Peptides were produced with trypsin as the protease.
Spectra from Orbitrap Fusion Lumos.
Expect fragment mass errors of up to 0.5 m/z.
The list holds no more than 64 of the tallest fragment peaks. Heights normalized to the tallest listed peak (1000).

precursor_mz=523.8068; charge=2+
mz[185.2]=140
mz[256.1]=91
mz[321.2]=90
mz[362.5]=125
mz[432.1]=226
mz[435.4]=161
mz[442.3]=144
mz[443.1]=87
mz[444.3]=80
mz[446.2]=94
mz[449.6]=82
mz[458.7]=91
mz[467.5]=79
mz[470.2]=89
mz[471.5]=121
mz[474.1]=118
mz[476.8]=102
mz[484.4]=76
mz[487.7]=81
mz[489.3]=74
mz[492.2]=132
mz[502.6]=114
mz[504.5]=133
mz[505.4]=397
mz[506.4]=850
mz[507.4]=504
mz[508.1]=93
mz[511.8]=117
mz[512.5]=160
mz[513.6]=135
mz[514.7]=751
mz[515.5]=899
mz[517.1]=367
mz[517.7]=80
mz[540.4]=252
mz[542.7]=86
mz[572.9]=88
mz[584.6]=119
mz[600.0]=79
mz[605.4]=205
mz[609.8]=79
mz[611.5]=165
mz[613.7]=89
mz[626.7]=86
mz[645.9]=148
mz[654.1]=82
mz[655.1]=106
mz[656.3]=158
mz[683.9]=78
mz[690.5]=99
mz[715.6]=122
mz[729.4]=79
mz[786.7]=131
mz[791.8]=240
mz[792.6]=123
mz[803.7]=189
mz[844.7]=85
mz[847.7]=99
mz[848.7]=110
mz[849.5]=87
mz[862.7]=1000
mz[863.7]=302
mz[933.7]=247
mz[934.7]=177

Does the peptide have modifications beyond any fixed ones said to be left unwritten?
None.

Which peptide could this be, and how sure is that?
{"IAAWTFLPK": 0.99}

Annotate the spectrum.
185.2: b2; 256.1: b3; 432.1: y7++; 442.3: b4; 467.5: y8++; 504.5: y4; 514.7: precursor-H2O++; 605.4: y5; 690.5: b6; 791.8: y6; 792.6: y6 M+1; 803.7: b7; 862.7: y7; 863.7: y7 M+1; 933.7: y8; 934.7: y8 M+1

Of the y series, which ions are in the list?
y4, y5, y6, y7 and y8.

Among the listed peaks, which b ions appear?
b2, b3, b4, b6 and b7.

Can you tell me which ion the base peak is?
m/z 862.7 is labelled y7, which refers to the last 7 residues (AWTFLPK), charge 1+.

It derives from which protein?
procollagen-proline 4-dioxygenase (SELMODRAFT_106693, D8S281), residues 115 to 123 (shared; other genes: 1).